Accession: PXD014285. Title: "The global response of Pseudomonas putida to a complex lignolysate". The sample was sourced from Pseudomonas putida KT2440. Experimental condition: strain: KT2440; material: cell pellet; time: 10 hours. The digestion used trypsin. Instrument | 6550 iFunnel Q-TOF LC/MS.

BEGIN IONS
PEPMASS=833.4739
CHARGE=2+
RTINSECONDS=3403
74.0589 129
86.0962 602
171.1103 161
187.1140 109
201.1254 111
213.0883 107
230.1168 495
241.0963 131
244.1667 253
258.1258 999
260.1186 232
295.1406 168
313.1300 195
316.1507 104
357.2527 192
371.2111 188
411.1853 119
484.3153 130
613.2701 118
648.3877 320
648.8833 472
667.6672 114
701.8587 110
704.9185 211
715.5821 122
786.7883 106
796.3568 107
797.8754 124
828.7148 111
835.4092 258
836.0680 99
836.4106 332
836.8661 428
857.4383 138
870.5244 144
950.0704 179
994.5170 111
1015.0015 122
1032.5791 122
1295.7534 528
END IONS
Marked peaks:
86.0962  L/I immonium
244.1667  y2+
258.1258  b2+
357.2527  y3+
371.2111  b3+
648.3877  y12++
648.8833  y12++ M+1
704.9185  y13++
870.5244  y8+
1295.7534  y12+
Likeliest peptide: WAIPSQIALVTEIPK
P(correct): 90%
Runners-up: none close
Mods: none | Mass error: -10.1 ppm | Backbone bonds with an ion: 5 of 14 | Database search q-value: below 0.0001 | From protein: Medium-chain-fatty-acid CoA ligase (PP_0763, Q88PT5) | Position in protein: 517-531 | Organism: Pseudomonas putida | Precursor neutral mass: 1664.933 Da | Residues whose order the peaks leave open: W1-A2, P4-I7, A8-E12, P14-K15